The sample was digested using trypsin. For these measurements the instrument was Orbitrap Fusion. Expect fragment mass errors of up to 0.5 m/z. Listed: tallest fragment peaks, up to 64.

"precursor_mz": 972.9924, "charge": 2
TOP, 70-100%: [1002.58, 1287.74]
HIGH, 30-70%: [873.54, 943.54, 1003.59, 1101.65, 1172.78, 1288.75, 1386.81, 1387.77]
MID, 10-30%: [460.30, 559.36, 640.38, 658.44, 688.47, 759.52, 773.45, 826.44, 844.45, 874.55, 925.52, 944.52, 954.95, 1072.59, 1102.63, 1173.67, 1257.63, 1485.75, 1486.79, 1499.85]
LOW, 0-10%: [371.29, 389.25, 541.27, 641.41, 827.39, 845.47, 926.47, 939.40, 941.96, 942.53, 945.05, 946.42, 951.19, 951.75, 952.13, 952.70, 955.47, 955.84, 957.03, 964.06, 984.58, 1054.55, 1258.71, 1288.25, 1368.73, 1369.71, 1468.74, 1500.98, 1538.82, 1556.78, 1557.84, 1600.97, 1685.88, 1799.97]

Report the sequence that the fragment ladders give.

From precursor m/z 972.9924 and charge 2+, the neutral mass comes to 1943.970 Da.

Starting from water plus a proton (19.018), the y series reads from the C-terminus:
y(n) 389.25: +370.23 = an unread stretch
y(n) 460.30: +71.05 = A
y(n) 688.47: +228.17 = maybe D + L/I, or E + V, or M + P, or N + N; order not shown
y(n) 759.52: +71.05 = A
y(n) 873.54: +114.02 = N
y(n) 1002.58: +129.04 = E
y(n) 1101.65: +99.07 = V
y(n) 1172.78: +71.13 = A
y(n) 1287.74: +114.96 = D
y(n) 1386.81: +99.07 = V
y(n) 1499.85: +113.04 = L/I
y(n) 1600.97: +101.12 = T
Step from the last y ion to MH+: 344.01 = an unread stretch

With a proton (1.007) as the starting point, the b ladder from the N-terminus reads:
b(n) 658.44: +657.43 = an unread stretch
b(n) 773.45: +115.01 = D
b(n) 844.45: +71.00 = A
b(n) 943.54: +99.09 = V
b(n) 1072.59: +129.05 = E
b(n) 1257.63: +185.04 = maybe A + N, or G + K/Q; order not shown
b(n) 1485.75: +228.12 = maybe D + L/I, or E + V, or M + P, or N + N; order not shown
b(n) 1556.78: +71.03 = A
b(n) 1685.88: +129.10 = E
Subtracting water and the last b ion from MH+: 241.09 = maybe K/Q + L/I; order not shown

Result: <gap 344.01>TLVDAVENA<gap 228.12>AE<gap 241.09>, incomplete where a mass is shown. L is written for L/I.

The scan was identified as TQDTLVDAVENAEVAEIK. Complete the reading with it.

344.01: TQD, 344.133 by calculation
228.12: EV, 228.111 by calculation
241.09: IK, 241.179 by calculation
Its calculated mass is 1943.969 Da, and the precursor gives 1943.970.

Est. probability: 99%
Peak identities: 371.29 = y3-18, 389.25 = y3, 460.30 = y4, 541.27 = b5-18, 559.36 = b5 or y5, 640.38 = b6-18, 658.44 = b6, 688.47 = y6, 759.52 = y7, 773.45 = b7, 826.44 = b8-18, 844.45 = b8, 845.47 = b8 iso1, 873.54 = y8, 874.55 = y8 iso1, 925.52 = b9-18, 943.54 = b9, 944.52 = b9 iso1, 964.06 = prec-18(2+), 984.58 = y9-18, 1002.58 = y9, 1003.59 = y9 iso1, 1054.55 = b10-18, 1072.59 = b10, 1101.65 = y10, 1102.63 = y10 iso1, 1172.78 = y11, 1173.67 = y11 iso1, 1257.63 = b12, 1258.71 = b12 iso1, 1287.74 = y12, 1386.81 = y13, 1387.77 = y13 iso1, 1468.74 = b14-17, 1485.75 = b14, 1486.79 = b14 iso1, 1499.85 = y14, 1500.98 = y14 iso1, 1538.82 = b15-18, 1556.78 = b15, 1557.84 = b15 iso1, 1600.97 = y15, 1685.88 = b16